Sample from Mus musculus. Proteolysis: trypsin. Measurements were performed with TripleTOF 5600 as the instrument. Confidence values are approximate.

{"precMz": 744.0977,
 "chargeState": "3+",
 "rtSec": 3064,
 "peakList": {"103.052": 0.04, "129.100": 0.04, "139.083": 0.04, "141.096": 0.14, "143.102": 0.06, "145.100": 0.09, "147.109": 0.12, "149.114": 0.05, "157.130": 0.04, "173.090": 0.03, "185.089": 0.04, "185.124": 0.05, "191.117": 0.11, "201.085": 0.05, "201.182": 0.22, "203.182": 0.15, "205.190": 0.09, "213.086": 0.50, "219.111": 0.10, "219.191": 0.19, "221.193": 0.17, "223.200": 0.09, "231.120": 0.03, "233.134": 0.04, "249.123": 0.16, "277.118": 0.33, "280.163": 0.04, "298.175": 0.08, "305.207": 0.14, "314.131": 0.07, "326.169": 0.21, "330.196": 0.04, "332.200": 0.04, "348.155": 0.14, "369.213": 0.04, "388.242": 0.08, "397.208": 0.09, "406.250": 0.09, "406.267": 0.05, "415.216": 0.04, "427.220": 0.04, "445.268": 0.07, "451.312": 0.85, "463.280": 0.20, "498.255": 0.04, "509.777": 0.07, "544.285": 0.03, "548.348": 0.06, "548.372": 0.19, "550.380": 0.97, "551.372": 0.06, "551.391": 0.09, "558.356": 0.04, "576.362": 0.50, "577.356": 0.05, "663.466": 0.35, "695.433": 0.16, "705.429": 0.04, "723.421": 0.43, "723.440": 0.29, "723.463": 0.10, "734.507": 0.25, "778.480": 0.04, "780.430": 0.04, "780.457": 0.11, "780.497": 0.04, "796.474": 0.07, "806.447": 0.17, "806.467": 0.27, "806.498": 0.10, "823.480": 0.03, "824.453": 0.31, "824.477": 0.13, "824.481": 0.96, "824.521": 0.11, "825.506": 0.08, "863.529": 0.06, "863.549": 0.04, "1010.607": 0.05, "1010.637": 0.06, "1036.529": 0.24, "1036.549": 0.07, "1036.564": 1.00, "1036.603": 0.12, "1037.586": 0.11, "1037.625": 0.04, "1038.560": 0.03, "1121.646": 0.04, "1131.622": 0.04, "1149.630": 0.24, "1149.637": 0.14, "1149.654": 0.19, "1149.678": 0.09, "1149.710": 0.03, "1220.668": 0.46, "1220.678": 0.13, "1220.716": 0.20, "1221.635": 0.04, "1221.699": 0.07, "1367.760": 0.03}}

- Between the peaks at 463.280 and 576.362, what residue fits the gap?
  Gap 113.082: leucine or isoleucine (L/I), residue mass 113.084.

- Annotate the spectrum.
  y1 at 451.312; y2 at 550.380; y3 at 663.466; y4 at 734.507; y5 at 863.549; y6 at 1010.607; b1 at 406.267; b2 at 463.280; b3 at 576.362; b4 at 723.440; b5 at 824.481; b7 at 1036.564; b8 at 1149.654; b9 at 1220.678; b10 at 1367.760; b2-H2O at 445.268; b3-H2O at 558.356; b4-H2O at 705.429; b5-H2O at 806.467; b8-H2O at 1131.622; a3 at 548.372; a8 at 1121.646; EA-CO internal at 173.090; AF-CO internal at 191.117; EA internal at 201.085; PD internal at 213.086; AF internal at 219.111; FT internal at 249.123; FE internal at 277.118; PDL internal at 326.169; AFE internal at 348.155; PDLA internal at 397.208; TPDL internal at 427.220

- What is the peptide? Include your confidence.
  [iTRAQ8plex]-TGLFTPDLAFEAIVK[iTRAQ8plex]
Probability: 0.99

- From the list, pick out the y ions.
  y1, y2, y3, y4, y5 and y6.